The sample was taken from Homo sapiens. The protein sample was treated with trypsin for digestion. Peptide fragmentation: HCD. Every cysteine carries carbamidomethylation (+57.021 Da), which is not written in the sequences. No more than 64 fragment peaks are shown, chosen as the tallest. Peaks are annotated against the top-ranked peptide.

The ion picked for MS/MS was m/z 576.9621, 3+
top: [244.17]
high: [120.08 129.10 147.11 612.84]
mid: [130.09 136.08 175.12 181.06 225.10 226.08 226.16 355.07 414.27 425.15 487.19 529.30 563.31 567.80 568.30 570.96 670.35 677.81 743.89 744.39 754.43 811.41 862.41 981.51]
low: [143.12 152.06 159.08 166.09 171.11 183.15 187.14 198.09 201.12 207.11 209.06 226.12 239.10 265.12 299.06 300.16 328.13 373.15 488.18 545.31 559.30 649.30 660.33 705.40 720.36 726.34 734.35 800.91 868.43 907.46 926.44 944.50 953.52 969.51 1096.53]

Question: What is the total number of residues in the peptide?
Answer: Residues: 16.

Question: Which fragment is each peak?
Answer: 147.11 = y_1, 244.17 = y_2, 414.27 = y_4, 529.30 = y_5, 744.39 = y_8, 563.31 = y_11++, 612.84 = y_12++, 670.35 = y_13++, 743.89 = y_14++, 800.91 = y_15++, 129.10 = y_1-H2O, 130.09 = y_1-NH3, 226.16 = y_2-H2O, 225.10 = b_2-H2O, 226.08 = b_2-NH3, 373.15 = b_3-NH3, 487.19 = b_4-H2O, 488.18 = b_4-NH3, 649.30 = b_12-H2O++, 677.81 = b_13-H2O++, 734.35 = b_14-H2O++, 570.96 = precursor-H2O+++, 143.12 = int(GL-CO), 171.11 = int(GL), 226.12 = int(PQ), 120.08 = F immonium

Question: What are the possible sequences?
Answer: QNFDVRPQSGAN(deam)GLPK
Confidence in the match: 99%
Could also be: none close

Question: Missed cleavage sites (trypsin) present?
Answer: No missed cleavages.

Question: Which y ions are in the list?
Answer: y1, y2, y4, y5, y8, y11, y12, y13, y14 and y15.

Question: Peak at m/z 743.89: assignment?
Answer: The peak at m/z 743.89 is y_14++: the last 14 residues (FDVRPQSGANGLPK), charge 2+.

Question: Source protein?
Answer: Sarcoplasmic/endoplasmic reticulum calcium ATPase regulator ARLN (ARLN, Q8WVX3), residues 26 to 41.